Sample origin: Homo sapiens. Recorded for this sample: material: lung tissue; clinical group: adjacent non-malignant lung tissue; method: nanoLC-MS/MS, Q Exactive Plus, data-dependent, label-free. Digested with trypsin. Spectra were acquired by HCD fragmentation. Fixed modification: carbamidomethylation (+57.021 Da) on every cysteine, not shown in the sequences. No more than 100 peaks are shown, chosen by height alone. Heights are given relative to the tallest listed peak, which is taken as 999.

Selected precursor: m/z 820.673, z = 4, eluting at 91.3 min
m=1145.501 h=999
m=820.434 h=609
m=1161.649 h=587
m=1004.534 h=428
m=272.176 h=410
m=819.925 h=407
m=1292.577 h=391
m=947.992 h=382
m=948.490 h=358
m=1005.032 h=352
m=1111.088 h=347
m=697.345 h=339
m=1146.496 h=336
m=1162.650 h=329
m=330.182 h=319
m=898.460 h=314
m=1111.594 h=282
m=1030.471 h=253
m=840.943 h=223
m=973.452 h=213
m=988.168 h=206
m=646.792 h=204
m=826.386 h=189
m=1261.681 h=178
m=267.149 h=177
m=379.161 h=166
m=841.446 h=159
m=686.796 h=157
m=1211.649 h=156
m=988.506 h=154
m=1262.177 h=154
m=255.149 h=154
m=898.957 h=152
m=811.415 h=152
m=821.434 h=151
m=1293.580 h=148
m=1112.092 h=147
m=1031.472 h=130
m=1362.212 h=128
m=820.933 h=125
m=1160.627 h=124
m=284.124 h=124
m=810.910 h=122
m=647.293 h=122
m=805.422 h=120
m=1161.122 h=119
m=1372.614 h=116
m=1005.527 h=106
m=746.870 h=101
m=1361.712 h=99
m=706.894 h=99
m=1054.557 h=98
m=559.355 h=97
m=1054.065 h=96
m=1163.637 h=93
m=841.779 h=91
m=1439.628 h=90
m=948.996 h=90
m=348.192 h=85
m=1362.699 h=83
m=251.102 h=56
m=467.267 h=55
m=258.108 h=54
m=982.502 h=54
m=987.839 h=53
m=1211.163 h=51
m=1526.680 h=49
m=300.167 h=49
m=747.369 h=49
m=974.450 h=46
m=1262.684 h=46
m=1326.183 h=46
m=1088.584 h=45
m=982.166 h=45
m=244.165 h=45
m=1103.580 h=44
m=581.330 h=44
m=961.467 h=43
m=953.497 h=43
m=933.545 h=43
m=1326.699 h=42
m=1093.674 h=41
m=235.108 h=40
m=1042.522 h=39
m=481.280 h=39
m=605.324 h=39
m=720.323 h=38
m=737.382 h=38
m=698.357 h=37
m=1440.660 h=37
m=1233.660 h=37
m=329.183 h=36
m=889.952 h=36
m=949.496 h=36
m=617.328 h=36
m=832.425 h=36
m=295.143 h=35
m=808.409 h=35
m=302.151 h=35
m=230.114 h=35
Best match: WIQEAETTVNVLVDASHRENALQDSILAR picked at isotope +1
Probability: 85%
Other possibilities: WIQ[Deamidated]EAETTVNVLVDASHRENALQDSILAR (prob. 5%)
Explained intensity: 37%; Bond coverage: 14 of 28; Source protein: Utrophin (UTRN, P46939); Species: Homo sapiens; Observed mass: 3278.663 Da (M+1 peak)
Fragment ions (top candidate): 559.355 -> y5, 805.422 -> y14^2, 840.943 -> y15^2, 898.460 -> y16^2, 947.992 -> y17^2, 1004.534 -> y18^2, 1054.065 -> y19^2, 1111.088 -> y20^2, 1160.627 -> y21^2, 1211.163 -> y22^2, 1261.681 -> y23^2, 1326.183 -> y24^2, 1361.712 -> y25^2, 300.167 -> b2, 329.183 -> y6-NH3^2, 1211.649 -> y11-H2O, 832.425 -> y15-NH3^2, 889.952 -> y16-NH3^2, 272.176 -> a2, 841.446 -> y15^2 13C, 898.957 -> y16^2 13C, 948.490 -> y17^2 13C, 948.996 -> y17^2 13C2, 949.496 -> y17^2 13C3, 1005.032 -> y18^2 13C, 1005.527 -> y18^2 13C2, 1054.557 -> y19^2 13C, 1111.594 -> y20^2 13C, 1112.092 -> y20^2 13C2, 1161.122 -> y21^2 13C, 1262.177 -> y23^2 13C, 1262.684 -> y23^2 13C2, 1362.212 -> y25^2 13C